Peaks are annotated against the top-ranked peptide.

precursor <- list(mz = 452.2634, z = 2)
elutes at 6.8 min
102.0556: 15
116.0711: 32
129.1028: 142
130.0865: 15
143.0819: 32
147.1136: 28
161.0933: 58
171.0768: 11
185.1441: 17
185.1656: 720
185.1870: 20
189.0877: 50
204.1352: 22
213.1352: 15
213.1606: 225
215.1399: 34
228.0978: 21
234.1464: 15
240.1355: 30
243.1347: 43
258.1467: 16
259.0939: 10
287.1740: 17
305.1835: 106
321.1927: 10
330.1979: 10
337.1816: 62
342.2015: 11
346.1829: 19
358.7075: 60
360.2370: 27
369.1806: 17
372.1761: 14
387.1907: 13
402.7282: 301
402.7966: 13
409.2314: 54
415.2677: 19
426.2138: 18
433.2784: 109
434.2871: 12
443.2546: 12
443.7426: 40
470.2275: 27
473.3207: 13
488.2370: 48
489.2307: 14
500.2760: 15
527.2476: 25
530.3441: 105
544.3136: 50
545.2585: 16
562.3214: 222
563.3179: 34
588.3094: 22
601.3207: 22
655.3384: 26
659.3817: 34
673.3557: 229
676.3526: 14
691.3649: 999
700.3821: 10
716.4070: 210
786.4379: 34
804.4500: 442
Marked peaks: y1 at 147.11; y2 at 204.14; y3 at 305.18; y4 at 433.28; y5 at 562.32; y6 at 691.36; y6²⁺ at 346.18; y7 at 804.45; y7²⁺ at 402.73; b2 at 213.16; b3 at 342.20; y1-H2O at 129.10; y1-NH3 at 130.09; y3-H2O at 287.17; y4-H2O at 415.27; y5-H2O at 544.31; y6-H2O at 673.36; y6-H2O²⁺ at 337.18; y7-H2O at 786.44; a2 at 185.17; precursor-H2O²⁺ at 443.25; internal-LE-CO at 215.14; internal-EK-H2O at 240.14; internal-LE at 243.13; internal-EK at 258.15; internal-EE at 259.09; internal-EEK-H2O at 369.18; internal-LEE at 372.18; internal-EEK at 387.19; internal-EEKT at 488.24; internal-LEEK at 500.28; immonium E at 102.06
Assignment: VLEEKTGK, near certain, 99%
Elemental formula: C39H70N10O14
Monoisotopic mass: 902.5073 Da
Error: +5.5 ppm
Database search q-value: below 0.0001
Measured neutral mass: 902.512 Da

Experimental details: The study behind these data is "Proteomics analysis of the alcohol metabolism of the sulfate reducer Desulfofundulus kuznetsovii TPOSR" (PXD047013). In terms of species, the sample is from Desulfofundulus sp. TPOSR. Sample details: strain: TPOSR (DSM 110707); genome: GCF_011393055.1; material: cells; treatment: lactate (20 mM) as electron donor; time: mid-exponential phase. For digestion, trypsin was used. Fragmentation was carried out by HCD, with Orbitrap Exploris 480 as the instrument.